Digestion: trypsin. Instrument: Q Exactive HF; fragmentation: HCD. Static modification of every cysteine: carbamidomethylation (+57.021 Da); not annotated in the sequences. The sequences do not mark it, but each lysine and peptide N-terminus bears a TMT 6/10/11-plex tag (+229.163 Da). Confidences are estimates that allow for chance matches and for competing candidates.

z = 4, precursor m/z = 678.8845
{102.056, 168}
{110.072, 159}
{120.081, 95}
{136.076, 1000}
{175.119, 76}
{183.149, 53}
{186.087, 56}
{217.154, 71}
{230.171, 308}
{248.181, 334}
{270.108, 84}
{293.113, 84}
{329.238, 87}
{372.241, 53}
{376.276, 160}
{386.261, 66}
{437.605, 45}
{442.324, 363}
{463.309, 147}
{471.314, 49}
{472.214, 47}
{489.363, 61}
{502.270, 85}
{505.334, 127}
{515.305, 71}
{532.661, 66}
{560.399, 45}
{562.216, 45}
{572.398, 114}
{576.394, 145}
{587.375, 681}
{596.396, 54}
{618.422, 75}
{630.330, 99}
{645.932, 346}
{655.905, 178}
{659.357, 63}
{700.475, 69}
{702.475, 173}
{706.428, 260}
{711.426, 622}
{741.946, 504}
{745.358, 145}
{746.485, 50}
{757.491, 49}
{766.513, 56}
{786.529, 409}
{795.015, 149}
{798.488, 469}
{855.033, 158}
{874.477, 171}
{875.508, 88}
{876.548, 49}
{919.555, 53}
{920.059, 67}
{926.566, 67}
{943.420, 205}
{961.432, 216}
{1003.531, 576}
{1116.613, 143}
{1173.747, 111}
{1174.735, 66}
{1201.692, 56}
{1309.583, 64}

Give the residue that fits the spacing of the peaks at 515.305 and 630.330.
Measured gap 115.025 versus residue mass 115.027: a match to aspartate (D).

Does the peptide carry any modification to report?
No, none.

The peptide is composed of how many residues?
Peptide length = 18 residues.

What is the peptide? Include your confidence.
* DGIDDESYGQIFKPIISK - 99%

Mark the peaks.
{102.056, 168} [immonium E]
{110.072, 159} [?]
{120.081, 95} [immonium F]
{136.076, 1000} [immonium Y]
{175.119, 76} [?]
{183.149, 53} [?]
{186.087, 56} [internal-GQ]
{217.154, 71} [?]
{230.171, 308} [intact tag]
{248.181, 334} [?]
{270.108, 84} [?]
{293.113, 84} [?]
{329.238, 87} [?]
{372.241, 53} [?]
{376.276, 160} [y(1)+]
{386.261, 66} [?]
{437.605, 45} [?]
{442.324, 363} [?]
{463.309, 147} [y(2)+]
{471.314, 49} [?]
{472.214, 47} [?]
{489.363, 61} [?]
{502.270, 85} [?]
{505.334, 127} [internal-FK]
{515.305, 71} [b(3)+]
{532.661, 66} [?]
{560.399, 45} [?]
{562.216, 45} [?]
{572.398, 114} [y(6)++]
{576.394, 145} [y(3)+]
{587.375, 681} [?]
{596.396, 54} [?]
{618.422, 75} [internal-IFK]
{630.330, 99} [b(4)+]
{645.932, 346} [y(7)++]
{655.905, 178} [?]
{659.357, 63} [?]
{700.475, 69} [?]
{702.475, 173} [y(8)++]
{706.428, 260} [?]
{711.426, 622} [?]
{741.946, 504} [?]
{745.358, 145} [b(5)+]
{746.485, 50} [?]
{757.491, 49} [?]
{766.513, 56} [?]
{786.529, 409} [y(5)+]
{795.015, 149} [y(10)++]
{798.488, 469} [?]
{855.033, 158} [?]
{874.477, 171} [?]
{875.508, 88} [?]
{876.548, 49} [y(11)++]
{919.555, 53} [?]
{920.059, 67} [y(12)++]
{926.566, 67} [?]
{943.420, 205} [b(7)-H2O+]
{961.432, 216} [b(7)+]
{1003.531, 576} [?]
{1116.613, 143} [b(16)-H2O++]
{1173.747, 111} [?]
{1174.735, 66} [?]
{1201.692, 56} [?]
{1309.583, 64} [b(10)+]

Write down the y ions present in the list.
y1, y2, y3, y5, y6, y7, y8, y10, y11 and y12.

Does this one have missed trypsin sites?
None were missed.